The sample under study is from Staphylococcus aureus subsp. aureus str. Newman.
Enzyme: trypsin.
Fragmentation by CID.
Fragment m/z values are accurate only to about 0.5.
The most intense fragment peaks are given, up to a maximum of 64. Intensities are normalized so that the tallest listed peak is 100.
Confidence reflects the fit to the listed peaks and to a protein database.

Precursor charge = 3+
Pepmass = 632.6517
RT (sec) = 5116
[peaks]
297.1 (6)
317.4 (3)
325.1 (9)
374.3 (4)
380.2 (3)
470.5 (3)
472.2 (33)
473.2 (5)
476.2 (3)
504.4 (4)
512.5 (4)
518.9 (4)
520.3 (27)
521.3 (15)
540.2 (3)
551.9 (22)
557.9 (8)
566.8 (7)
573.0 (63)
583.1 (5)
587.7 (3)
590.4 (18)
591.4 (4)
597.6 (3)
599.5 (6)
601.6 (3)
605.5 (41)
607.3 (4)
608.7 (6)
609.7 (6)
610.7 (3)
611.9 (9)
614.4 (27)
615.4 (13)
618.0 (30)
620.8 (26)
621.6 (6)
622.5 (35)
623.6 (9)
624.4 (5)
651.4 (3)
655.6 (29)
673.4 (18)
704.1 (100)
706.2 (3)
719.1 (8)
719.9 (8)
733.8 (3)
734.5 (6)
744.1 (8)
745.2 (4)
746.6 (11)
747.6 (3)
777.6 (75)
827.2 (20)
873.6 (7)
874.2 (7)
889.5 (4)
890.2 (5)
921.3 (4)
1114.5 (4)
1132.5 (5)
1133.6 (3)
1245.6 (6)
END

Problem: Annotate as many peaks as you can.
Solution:
325.1  b(3)-H2O
472.2  b(4)-H2O
504.4  y(8)++
520.3  y(4)
551.9  y(13)+++
573.0  y(9)++
622.5  y(10)++
704.1  y(11)++
746.6  y(6)
747.6  y(6) 13C
777.6  y(12)++
827.2  y(13)++
889.5  b(7)

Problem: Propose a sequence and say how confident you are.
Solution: ENVM[+15.9949]YVHC[+57.0215]TLLPYIK - very strong

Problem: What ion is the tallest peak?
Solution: m/z 704.1 corresponds to y(11)++, i.e. the last 11 residues (YVHCTLLPYIK), charge 2+.

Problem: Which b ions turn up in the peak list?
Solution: b7.